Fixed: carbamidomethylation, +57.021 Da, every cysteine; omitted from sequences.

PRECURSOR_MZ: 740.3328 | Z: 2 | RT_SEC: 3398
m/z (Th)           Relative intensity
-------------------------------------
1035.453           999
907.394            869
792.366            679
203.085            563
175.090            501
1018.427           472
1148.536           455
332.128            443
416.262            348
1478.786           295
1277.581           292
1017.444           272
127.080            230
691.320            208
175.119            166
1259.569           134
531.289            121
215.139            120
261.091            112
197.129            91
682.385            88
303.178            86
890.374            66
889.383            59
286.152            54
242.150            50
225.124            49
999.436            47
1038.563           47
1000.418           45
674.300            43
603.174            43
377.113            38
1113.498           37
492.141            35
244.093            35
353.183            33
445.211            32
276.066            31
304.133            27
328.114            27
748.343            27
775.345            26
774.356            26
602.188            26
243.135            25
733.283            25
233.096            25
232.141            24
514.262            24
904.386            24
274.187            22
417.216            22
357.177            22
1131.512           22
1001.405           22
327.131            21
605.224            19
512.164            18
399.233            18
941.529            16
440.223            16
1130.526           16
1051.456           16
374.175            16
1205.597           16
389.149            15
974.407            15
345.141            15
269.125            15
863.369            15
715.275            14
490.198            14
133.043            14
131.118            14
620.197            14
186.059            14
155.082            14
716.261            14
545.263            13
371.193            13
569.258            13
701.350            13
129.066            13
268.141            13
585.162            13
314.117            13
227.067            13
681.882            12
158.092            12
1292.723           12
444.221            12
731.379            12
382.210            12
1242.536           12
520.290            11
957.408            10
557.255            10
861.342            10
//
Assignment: AMEIQDTCDLQR
Est. probability: 99%
Competing matches: none
Modifications: only the fixed ones | Bonds covered: 10 of 11 | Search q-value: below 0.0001 | Order taken from the database: A1-M2
Assignments: y1 175.12; y2 303.18; y3 416.26; y4 531.29; y5 691.32; y6 792.37; y7 907.39; y8 1035.45; y9 1148.54; y10 1277.58; b2 203.09; b3 332.13; b4 445.21; y1-NH3 158.09; y2-NH3 286.15; y3-NH3 399.23; y4-NH3 514.26; y6-H2O 774.36; y6-NH3 775.35; y7-H2O 889.38; y7-NH3 890.37; y8-H2O 1017.44; y8-NH3 1018.43; y9-H2O 1130.53; y9-NH3 1131.51; y10-H2O 1259.57; b3-H2O 314.12; a2 175.09; a3 304.13; a4 417.22; internal-EI-CO 215.14; internal-EI-H2O 225.12; internal-ME-CO 233.10; internal-IQ 242.15; internal-EI 243.14; internal-QD 244.09; internal-ME 261.09; internal-CD 276.07; internal-QDT-H2O 327.13; internal-QDT 345.14; internal-EIQ-H2O 353.18; internal-IQD 357.18; internal-EIQ 371.19; internal-MEI 374.18; internal-DTC 377.11; internal-CDL 389.15; internal-TCDL 490.20; internal-DTCD 492.14; imm(C(cam)) 133.04

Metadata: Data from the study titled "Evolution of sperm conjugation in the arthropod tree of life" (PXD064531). The peptides result from digestion with trypsin. Which instrument? Orbitrap Fusion Lumos.